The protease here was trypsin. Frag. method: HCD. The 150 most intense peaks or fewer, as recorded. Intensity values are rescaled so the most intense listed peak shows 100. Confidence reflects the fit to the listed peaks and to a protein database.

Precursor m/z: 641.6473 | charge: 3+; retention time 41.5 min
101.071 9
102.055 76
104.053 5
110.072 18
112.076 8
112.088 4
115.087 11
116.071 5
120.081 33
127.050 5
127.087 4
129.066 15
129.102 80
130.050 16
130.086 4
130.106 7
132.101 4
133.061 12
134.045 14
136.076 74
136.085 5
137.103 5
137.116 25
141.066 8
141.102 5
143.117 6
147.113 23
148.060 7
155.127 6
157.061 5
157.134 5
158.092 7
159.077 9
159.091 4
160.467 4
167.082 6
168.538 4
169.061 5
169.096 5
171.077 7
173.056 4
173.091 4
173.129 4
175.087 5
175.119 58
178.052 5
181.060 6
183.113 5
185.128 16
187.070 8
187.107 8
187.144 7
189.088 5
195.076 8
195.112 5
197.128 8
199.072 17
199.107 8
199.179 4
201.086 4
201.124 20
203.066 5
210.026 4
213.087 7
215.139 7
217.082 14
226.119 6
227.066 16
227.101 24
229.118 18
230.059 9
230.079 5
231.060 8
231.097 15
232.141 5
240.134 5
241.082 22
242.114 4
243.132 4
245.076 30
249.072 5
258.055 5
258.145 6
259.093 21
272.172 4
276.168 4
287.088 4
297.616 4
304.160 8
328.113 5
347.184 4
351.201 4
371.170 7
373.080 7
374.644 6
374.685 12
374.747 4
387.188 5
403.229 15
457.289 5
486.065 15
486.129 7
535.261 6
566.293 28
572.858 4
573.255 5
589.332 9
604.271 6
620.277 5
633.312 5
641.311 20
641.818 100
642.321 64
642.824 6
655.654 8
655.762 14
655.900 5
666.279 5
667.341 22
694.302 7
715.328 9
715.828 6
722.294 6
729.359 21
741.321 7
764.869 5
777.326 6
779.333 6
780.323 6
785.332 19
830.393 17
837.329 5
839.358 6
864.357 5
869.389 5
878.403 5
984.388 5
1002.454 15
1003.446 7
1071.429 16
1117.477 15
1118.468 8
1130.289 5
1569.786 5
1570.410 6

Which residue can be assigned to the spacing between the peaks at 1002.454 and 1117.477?
For a gap of 115.023, the match is asparagine (N) with deamidation, with residue mass 115.027.

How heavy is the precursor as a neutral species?
1921.920 Da, where the mass equals 3 times (m/z − 1.00728).

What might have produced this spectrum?
- KKPPPEEN(+0.98)GDYTYVER [99%]

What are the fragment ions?
129.102 -> b2^2; 102.055 -> imm. E; 136.076 -> imm. Y; 175.119 -> y1; 566.293 -> y4; 667.341 -> y5; 785.332 -> y13^2; 1117.477 -> y9; 403.229 -> y3; 1002.454 -> y8; 304.160 -> y2; 158.092 -> y1-17; 620.277 -> b11-17^2; 112.088 -> imm. R-17